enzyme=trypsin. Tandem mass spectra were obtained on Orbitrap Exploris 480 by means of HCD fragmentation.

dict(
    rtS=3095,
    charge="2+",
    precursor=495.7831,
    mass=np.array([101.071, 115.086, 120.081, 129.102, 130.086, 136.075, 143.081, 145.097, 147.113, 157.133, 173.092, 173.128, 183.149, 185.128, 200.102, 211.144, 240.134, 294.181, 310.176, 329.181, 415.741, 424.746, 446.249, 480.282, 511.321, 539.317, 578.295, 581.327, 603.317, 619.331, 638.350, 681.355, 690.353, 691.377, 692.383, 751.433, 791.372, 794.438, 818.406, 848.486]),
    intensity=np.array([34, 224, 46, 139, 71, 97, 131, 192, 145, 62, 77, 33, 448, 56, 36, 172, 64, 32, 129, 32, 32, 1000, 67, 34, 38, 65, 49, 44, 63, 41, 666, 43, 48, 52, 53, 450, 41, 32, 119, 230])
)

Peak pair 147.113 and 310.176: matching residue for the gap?
Gap: 163.063 | Match: tyrosine (Y) | Residue mass: 163.063

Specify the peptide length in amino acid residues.
The peptide is 10 residues long.

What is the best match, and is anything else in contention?
AAPLGTGIYK (confidence 0.99)

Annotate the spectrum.
147.113 y1; 310.176 y2; 480.282 y4; 581.327 y5; 638.350 y6; 751.433 y7; 848.486 y8; 424.746 y8^2; 143.081 b2; 240.134 b3; 129.102 y1-18; 130.086 y1-17; 415.741 y8-18^2; 115.086 a2; 183.149 int PL-28; 211.144 int PL; 329.181 int LGTG; 539.317 int PLGTGI; 136.075 immonium Y

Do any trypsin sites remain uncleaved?
There are none.

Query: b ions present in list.
b2 and b3.

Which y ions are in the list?
y1, y2, y4, y5, y6, y7 and y8.